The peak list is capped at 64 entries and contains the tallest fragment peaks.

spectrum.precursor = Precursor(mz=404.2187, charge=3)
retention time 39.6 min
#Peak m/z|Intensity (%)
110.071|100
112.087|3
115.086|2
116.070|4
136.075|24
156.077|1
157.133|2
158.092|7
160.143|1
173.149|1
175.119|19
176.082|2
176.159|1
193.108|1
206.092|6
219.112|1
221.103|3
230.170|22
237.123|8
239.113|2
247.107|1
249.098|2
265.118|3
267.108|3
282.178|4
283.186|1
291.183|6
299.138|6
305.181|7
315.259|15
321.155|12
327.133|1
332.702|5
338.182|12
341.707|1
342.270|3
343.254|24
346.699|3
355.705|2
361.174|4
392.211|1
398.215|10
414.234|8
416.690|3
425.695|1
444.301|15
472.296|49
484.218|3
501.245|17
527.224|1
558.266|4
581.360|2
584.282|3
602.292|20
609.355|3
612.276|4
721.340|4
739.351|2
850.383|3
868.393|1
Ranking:
1) [+229.1629]-IEHTYYR | 99%
Elemental formula: C53[13C]4H84N13[15N]O15; Bond coverage: 6 of 6; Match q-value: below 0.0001; Protein: DNA damage-binding protein 1 (pic, Q9XYZ5); Residues: 1069-1075; Species: Drosophila melanogaster; Order taken from the database: none
Explained peaks: 175.12 = y(1) +R | 338.18 = y(2) +Y | 501.25 = y(3) +Y | 602.29 = y(4) +T | 739.35 = y(5) +H | 868.39 = y(6) +E | 343.25 = b(1) +[+229.1629]-I | 472.30 = b(2) +E | 609.36 = b(3) +H | 305.18 = b(3) 2+ | 355.71 = b(4) 2+ +T | 158.09 = y(1)-NH3 | 321.16 = y(2)-NH3 | 484.22 = y(3)-NH3 | 584.28 = y(4)-H2O | 721.34 = y(5)-H2O | 361.17 = y(5)-H2O 2+ | 850.38 = y(6)-H2O | 425.70 = y(6)-H2O 2+ | 346.70 = b(4)-H2O 2+ | 315.26 = a(1) | 444.30 = a(2) | 581.36 = a(3) | 398.22 = parent-H2O 3+ | 221.10 = int(HT-H2O) | 237.12 = int(TY-CO) | 239.11 = int(HT) | 247.11 = int(TY-H2O) | 249.10 = int(EH-H2O) | 265.12 = int(TY) | 267.11 = int(EH) | 299.14 = int(YY-CO) | 327.13 = int(YY) | 110.07 = imm. H | 112.09 = imm. R-NH3 | 136.08 = imm. Y | 230.17 = tag ion

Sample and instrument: Source organism: Drosophila melanogaster. Experimental condition: material: embryos; time: 18-24 h after egg laying; extract: anti-HA immunoprecipitation; mixed conditions: BRWD3-HA IP and Oregon-R control IP, 3 replicates each. Proteins were cut into peptides with trypsin. Mass spectrometer Orbitrap Fusion, fragmentation HCD.